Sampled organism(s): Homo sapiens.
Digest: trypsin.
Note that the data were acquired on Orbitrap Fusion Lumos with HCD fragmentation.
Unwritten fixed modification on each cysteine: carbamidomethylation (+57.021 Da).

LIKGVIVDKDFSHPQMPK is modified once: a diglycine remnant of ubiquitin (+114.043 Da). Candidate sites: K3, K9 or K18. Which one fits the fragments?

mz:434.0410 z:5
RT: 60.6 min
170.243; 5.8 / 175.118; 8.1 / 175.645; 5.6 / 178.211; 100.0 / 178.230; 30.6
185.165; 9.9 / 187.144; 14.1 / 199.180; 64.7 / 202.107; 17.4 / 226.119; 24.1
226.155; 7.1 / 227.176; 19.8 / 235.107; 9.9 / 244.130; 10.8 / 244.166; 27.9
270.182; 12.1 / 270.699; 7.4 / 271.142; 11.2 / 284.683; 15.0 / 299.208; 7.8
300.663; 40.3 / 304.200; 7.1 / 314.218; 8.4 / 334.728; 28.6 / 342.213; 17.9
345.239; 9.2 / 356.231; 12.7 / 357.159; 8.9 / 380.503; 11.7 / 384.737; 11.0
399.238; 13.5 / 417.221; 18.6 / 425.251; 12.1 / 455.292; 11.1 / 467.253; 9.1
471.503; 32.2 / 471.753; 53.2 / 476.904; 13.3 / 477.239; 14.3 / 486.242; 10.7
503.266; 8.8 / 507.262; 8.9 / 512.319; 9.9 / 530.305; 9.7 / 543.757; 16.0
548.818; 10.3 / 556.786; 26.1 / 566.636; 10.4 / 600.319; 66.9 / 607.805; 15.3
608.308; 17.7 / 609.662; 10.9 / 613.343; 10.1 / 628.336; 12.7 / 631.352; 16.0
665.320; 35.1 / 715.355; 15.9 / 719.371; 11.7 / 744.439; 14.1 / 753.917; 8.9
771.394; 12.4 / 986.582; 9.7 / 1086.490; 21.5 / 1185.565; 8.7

Answer: K3 (LIK[+114.0429]GVIVDKDFSHPQMPK). Take y12(3+) at 476.904, y10(2+) at 607.805 and y11(2+) at 665.320: this evidence fits K3 and not K9. With the modification on K3 there is a fit to y5(2+) at 300.663, y5 at 600.319 and y11(2+) at 665.320; with it on K18 there is not.

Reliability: 0.99
Fragment ions: [(199.180, "a2"), (226.155, "b3-H2O(2+)"), (227.176, "b2"), (244.166, "y2"), (270.182, "internal GVI"), (300.663, "y5(2+)"), (304.200, "b5-H2O(2+)"), (357.159, "internal PQM"), (399.238, "b10(3+)"), (476.904, "y12(3+)"), (477.239, "y8-H2O(2+)"), (486.242, "y8(2+)"), (503.266, "y4"), (512.319, "internal IK[+114.0429]GV"), (543.757, "y9(2+)"), (600.319, "y5"), (607.805, "y10(2+)"), (608.308, "y10(2+) iso1"), (665.320, "y11(2+)"), (771.394, "y13(2+)")]